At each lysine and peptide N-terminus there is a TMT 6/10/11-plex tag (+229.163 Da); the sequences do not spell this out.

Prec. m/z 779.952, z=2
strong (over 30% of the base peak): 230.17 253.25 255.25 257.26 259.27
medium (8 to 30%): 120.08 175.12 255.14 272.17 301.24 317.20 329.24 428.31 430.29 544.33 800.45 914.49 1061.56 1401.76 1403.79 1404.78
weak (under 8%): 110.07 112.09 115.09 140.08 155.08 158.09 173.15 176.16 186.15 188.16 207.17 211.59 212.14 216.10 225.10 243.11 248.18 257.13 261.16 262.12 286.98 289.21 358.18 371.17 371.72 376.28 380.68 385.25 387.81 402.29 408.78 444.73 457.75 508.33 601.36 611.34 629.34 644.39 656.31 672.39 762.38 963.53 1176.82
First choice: SLNQQNFLLPR (very high)
PTMs: only the fixed ones; Backbone bonds with an ion: 10 of 10; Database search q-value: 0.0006; Protein's organism: Pisum sativum; Measured neutral mass: 1557.889 Da; Residues the ladder does not order: none
Peak identities: 175.12 (y1 +R), 272.17 (y2 +P), 385.25 (y3 +L), 317.20 (b1 +S), 430.29 (b2 +L), 544.33 (b3 +N), 672.39 (b4 +Q), 800.45 (b5 +Q), 914.49 (b6 +N), 1061.56 (b7 +F), 158.09 (y1-NH3), 255.14 (y2-NH3), 371.72 (y6-NH3++), 289.21 (a1), 402.29 (a2), 644.39 (a4), 371.17 (int NQQ), 112.09 (imm(R-NH3)), 120.08 (imm(F)), 230.17 (tag ion)

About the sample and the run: Sample origin: Lathyrus oleraceus subsp. oleraceus. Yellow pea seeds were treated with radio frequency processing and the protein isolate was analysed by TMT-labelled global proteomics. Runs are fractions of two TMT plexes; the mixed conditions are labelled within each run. Sample details: material: seed protein isolate. The digest was prepared with trypsin. Mass spectrometer used: Q Exactive.